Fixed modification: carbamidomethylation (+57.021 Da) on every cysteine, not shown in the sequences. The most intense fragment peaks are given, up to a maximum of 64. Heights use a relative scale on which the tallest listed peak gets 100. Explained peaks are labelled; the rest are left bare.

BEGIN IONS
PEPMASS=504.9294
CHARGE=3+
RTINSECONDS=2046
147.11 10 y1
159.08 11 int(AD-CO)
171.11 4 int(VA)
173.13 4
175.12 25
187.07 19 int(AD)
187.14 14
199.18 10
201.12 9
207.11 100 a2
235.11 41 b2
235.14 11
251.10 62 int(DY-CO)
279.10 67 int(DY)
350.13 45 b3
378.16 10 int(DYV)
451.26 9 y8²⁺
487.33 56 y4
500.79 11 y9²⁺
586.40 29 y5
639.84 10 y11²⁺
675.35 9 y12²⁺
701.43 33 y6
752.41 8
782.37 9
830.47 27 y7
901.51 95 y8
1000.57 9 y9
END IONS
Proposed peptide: YADYVAEDVAIRK (99%)
Modified residues: none
Molecular formula: C68H105N17O22
Calculated mass: 1511.7620 Da
Bonds covered: 10 of 12
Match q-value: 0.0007
Order not shown by the fragments: A10-R12

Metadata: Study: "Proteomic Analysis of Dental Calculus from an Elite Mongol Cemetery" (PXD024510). Conditions of this sample: organism: Homo sapiens; material: dental calculus (archaeological); extract: SP3 protein extraction, trypsin digest. Digestion enzyme: trypsin. What were the spectra measured on? Q Exactive.